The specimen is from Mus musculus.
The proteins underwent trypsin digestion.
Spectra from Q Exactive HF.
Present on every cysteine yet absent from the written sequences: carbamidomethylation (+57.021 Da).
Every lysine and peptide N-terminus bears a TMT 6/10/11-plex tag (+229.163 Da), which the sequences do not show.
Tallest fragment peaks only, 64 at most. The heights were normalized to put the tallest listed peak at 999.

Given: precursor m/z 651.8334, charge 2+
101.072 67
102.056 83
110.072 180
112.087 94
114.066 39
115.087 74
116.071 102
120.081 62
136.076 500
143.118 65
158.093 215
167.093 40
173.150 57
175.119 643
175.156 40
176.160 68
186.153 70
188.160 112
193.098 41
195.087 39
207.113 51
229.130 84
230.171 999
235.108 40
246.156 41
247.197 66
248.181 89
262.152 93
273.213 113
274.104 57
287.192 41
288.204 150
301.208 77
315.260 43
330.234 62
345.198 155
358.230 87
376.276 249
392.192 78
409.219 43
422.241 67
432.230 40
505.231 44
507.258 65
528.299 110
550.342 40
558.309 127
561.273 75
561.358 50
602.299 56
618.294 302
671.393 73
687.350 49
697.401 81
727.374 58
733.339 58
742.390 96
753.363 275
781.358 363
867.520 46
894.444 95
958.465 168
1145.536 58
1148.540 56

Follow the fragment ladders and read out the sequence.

Converting the precursor at m/z 651.8334 (2+) to neutral mass gives 1301.652 Da.

The y ladder begins at 19.018 (water plus a proton) and is read from the C-terminus:
y1 175.119: +156.101 = R
y2 246.156: +71.037 = A
y3 409.219: +163.063 = Y
y(n) 742.390: +333.171 = a gap (residues unknown)
y(n) 958.465: +216.075 = tentatively D + T, or E + S, order unknown
The gap from the last y ion to the whole peptide (MH+) is 344.19, which corresponds to D with the terminal +229.16

b ions, from the N-terminus, starting at a proton (1.007):
b1 345.198: +344.191 = D with the terminal +229.16
b2 432.230: +87.032 = S
b3 561.273: +129.043 = E
b4 618.294: +57.021 = G
b5 781.358: +163.064 = Y
b6 894.444: +113.086 = L/I
Remainder from the last b ion to MH+ minus water: 390.20 = a gap (residues unknown)

Calculated mass 1301.645 Da; matched peptide DSEGYIYAR. Telling L from I takes more than these masses.

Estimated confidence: very high
Peak labels: imm E = 102.056, imm R-NH3 = 112.087, imm Y = 136.076, y(1)-NH3 = 158.093, y(1) = 175.119, y(2)-NH3 = 229.130, tag ion = 230.171, y(2) = 246.156, internal-SEG = 274.104, b(1) = 345.198, y(3)-NH3 = 392.192, y(3) = 409.219, b(2) = 432.230, b(3) = 561.273, b(4) = 618.294, y(6) = 742.390, a(5) = 753.363, b(5) = 781.358, b(6) = 894.444, y(8) = 958.465